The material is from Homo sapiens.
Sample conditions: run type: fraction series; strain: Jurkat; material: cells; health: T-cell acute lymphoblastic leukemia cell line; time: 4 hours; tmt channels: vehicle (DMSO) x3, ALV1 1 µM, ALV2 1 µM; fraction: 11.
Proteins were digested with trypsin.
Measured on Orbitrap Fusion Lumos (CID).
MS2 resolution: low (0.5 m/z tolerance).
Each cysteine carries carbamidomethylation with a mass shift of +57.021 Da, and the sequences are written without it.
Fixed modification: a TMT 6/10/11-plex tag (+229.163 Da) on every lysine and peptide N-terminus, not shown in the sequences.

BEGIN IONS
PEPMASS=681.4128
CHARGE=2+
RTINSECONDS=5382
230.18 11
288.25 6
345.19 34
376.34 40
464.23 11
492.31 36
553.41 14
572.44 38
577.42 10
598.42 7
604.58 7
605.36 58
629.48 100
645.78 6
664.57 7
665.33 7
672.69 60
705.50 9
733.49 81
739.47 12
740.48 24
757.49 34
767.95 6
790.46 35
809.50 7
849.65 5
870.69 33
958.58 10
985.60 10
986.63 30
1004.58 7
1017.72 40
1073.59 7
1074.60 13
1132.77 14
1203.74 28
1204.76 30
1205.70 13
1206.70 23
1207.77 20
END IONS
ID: DFLQGPVK [0.99]
PTMs: only the fixed ones
Molecular formula: C58[13C]8H106N12[15N]2O16
Calculated mass: 1360.8120 Da
Error: -0.7 ppm
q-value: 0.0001
From protein: tRNA (guanine(37)-N(1))-methyltransferase (TRMT5, Q32P41)
Protein positions: 358-365
Order taken from the database: P6-V7
Peak annotations:
345.19  b1
376.34  y1
464.23  a2
492.31  b2
572.44  y3
577.42  a3
605.36  b3
629.48  y4
672.69  precursor-H2O++
705.50  a4
733.49  b4
739.47  y5-H2O
740.48  y5-NH3
757.49  y5
790.46  b5
870.69  y6
958.58  a7
986.63  b7
1017.72  y7